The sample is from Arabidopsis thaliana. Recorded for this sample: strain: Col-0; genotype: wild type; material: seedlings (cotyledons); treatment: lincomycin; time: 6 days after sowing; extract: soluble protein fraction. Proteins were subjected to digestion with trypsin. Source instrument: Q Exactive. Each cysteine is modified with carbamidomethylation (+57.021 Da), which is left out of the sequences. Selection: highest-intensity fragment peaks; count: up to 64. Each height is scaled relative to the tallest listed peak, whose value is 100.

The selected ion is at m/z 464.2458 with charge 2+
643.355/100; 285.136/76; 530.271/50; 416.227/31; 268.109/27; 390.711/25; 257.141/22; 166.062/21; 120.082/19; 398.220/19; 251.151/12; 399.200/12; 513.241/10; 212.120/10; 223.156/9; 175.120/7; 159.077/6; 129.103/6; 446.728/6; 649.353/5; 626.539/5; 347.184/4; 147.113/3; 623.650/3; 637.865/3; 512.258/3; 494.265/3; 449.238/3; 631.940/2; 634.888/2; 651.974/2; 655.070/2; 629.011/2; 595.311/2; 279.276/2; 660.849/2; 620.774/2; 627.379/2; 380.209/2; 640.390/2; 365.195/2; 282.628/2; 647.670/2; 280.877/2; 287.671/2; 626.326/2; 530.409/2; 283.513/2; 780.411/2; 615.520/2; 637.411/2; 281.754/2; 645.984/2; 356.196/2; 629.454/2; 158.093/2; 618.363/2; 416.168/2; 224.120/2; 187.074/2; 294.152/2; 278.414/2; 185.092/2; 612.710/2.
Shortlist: {"FHEKNPR": "tentative"}
Fragment assignments: immonium F (120.082), y1-NH3 (158.093), y1 (175.120), a2 (257.141), b2 (285.136), y6²⁺ (390.711), y5-NH3 (626.326), y5 (643.355), y6 (780.411)